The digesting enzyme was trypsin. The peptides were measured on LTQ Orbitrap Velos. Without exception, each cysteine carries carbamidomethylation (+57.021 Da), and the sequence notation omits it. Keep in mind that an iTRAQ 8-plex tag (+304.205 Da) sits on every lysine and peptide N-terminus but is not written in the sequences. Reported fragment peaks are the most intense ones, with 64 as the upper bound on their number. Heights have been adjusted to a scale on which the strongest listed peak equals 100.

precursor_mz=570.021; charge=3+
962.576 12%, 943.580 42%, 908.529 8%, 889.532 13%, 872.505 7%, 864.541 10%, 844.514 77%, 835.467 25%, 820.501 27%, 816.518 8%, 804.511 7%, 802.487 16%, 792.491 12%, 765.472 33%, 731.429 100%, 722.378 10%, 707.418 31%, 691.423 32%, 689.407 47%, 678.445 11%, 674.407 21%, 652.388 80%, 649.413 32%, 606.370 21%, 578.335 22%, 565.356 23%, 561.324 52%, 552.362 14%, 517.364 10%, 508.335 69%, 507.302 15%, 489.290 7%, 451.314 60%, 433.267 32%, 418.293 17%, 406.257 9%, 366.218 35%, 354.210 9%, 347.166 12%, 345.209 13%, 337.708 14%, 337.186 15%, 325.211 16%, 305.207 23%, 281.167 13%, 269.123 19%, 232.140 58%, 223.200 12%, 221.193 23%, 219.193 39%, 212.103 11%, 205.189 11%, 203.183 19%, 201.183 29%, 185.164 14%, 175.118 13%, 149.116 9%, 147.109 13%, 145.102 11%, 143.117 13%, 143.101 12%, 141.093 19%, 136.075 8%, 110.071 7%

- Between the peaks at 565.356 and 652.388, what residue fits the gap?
  The gap equals 87.032 and corresponds to serine (S), which has a residue mass of 87.032.

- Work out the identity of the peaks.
  433.267 (b1) | 451.314 (y1) | 561.324 (b2) | 565.356 (y2) | 652.388 (y3) | 674.407 (b3) | 731.429 (b4) | 765.472 (y4) | 816.518 (a5) | 844.514 (b5) | 864.541 (y5) | 943.580 (b6)

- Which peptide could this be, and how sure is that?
  QQIGIVISNK, 0.99